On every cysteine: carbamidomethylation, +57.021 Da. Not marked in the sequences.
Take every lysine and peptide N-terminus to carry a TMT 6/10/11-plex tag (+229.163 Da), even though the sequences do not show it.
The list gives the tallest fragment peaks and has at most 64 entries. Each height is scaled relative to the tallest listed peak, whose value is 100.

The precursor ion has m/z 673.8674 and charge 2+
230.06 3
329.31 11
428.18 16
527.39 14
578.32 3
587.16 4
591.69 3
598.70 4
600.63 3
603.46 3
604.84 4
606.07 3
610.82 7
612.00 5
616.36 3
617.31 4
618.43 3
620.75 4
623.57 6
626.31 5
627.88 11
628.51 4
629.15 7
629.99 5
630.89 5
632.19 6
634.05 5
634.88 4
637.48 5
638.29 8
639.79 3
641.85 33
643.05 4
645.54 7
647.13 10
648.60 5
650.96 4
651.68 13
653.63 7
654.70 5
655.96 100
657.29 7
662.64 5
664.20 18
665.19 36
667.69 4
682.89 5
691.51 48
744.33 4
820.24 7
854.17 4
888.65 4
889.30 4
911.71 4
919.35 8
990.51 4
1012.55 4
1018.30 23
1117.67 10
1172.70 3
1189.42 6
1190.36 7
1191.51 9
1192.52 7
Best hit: VVVEPTGTCR [0.99]
PTMs: only the fixed ones; Chemical formula: C54[13C]4H100N15[15N]O18S; Theoretical neutral mass: 1345.7227 Da; Neutral mass: 1345.720 Da; Order not fixed by the main ion series: P5-T8
Fragment annotation:
691.51 → y6
820.24 → y7
919.35 → y8
1018.30 → y9
329.31 → b1
428.18 → b2
527.39 → b3
1012.55 → b8
1172.70 → b9
638.29 → b4-H2O
665.19 → precursor-H2O++

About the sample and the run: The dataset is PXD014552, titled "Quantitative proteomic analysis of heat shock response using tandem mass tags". Biological source: Saccharomyces cerevisiae. Experimental condition: run type: fraction series; method: TMT 2-plex, multinotch SPS-MS3, Orbitrap Fusion; fraction: fraction 15. The fragment scans are low resolution (about ±0.5 m/z).